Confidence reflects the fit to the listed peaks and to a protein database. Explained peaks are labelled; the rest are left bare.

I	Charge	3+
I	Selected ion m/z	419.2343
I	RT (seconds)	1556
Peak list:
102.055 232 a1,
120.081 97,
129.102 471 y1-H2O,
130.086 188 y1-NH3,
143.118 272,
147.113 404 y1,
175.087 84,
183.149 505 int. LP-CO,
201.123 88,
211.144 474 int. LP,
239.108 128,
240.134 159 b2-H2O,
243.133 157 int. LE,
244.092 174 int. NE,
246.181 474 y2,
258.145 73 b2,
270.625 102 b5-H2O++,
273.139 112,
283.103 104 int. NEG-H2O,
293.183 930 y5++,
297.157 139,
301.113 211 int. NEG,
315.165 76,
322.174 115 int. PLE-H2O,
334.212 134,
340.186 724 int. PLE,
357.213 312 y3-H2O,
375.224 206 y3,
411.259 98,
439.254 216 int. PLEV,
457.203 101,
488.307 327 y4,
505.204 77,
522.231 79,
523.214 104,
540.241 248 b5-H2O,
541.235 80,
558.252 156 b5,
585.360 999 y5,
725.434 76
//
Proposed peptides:
- EKNEGLPLEVK (very high, 99%)
Modified residues: none; Formula: C55H94N14O19; Monoisotopic mass: 1254.6820 Da; Bond coverage: 7 of 10; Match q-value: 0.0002

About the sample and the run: The digest was prepared with trypsin. The fragmentation method was HCD, and the measurements were made on Q Exactive HF.